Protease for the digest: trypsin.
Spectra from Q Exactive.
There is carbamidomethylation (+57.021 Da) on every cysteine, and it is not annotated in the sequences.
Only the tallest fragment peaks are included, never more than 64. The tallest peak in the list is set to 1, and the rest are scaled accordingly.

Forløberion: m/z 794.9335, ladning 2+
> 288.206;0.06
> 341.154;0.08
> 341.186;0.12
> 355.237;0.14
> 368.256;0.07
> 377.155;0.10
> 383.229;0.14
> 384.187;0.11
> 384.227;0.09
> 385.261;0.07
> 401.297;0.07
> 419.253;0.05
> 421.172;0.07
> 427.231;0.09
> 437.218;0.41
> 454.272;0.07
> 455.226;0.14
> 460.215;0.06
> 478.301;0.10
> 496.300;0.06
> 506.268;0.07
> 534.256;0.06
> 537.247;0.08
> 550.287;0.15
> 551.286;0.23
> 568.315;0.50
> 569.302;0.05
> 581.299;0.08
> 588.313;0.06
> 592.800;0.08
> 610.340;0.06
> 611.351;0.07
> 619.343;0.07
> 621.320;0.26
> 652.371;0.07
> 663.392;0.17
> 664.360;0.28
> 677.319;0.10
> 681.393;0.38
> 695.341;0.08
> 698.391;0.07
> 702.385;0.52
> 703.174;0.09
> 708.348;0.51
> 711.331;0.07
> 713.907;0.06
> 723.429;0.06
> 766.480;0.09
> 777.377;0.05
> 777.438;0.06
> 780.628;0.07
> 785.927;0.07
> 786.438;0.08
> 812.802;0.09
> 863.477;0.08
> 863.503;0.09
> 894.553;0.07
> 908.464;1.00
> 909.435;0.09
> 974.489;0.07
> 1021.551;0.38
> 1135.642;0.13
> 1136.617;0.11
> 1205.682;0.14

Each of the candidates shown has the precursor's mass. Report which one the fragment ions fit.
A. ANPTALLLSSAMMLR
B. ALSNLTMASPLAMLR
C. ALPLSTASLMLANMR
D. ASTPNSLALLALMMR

Select A (ANPTALLLSSAMMLR).

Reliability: 99%
Peak annotations: 908.464 y8 | 702.385 y13²⁺ | 708.348 y6 | 568.315 b6 | 437.218 b5-H2O | 681.393 b7 | 1021.551 y9 | 664.360 b7-NH3 | 621.320 y5 | 551.286 b6-NH3 | 663.392 b7-H2O | 550.287 y4 | 383.229 PTAL internal | 1205.682 y11 | 455.226 b5 | 384.187 b4 | 427.231 a5 | 863.503 b9-H2O | 785.927 prec-H2O²⁺ | 288.206 y2 | 777.438 b8-NH3 | 777.377 y7-H2O